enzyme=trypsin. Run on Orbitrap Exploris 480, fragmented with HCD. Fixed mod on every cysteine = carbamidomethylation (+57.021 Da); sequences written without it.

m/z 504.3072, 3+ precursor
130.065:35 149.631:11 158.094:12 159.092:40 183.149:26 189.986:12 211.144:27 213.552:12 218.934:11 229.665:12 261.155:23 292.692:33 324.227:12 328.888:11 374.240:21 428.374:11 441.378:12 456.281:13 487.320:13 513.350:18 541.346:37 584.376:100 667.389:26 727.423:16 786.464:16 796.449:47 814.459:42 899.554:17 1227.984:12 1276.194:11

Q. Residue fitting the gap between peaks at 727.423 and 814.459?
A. Observed difference: 87.036. Matching residue: serine (S). Residue mass: 87.032.

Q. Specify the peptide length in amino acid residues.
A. 13 residues in total.

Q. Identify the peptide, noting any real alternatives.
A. GRTLIWSIPIINK
Probability: 99%

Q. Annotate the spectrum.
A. b3(2+) 158.094; imm. W 159.092; internal IP-28 183.149; internal IP 211.144; y2 261.155; y5(2+) 292.692; internal IPI 324.227; y3 374.240; y4 487.320; a5 513.350; b5 541.346; y5 584.376; b6 727.423; a7 786.464; b7-18 796.449; b7 814.459